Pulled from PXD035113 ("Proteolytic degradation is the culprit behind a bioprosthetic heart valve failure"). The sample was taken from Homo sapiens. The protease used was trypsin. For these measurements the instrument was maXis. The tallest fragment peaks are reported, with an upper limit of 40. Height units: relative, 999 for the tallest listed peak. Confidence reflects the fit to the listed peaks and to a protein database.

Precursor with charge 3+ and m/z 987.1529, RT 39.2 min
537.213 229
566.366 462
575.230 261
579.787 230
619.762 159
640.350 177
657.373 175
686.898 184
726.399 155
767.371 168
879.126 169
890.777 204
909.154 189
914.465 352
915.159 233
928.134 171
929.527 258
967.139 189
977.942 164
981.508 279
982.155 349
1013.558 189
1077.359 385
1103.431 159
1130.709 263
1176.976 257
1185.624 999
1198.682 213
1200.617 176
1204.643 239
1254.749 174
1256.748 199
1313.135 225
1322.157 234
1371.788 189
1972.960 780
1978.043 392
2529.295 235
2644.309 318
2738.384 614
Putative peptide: YGPPC(cam)P(ox)SC(cam)PAPEFLGGPSVFLFPPKPK, very low, 15% or YGPPC(cam)PSC(cam)P(ox)APEFLGGPSVFLFPPKPK, very low, 15%
These differ only in where the modification sits.
Precursor neutral mass: 2958.437 Da
Peak annotations for the leading candidate:
566.366: y5
1256.748: y11
575.230: b5
1103.431: b10
1313.135: y24-NH3^2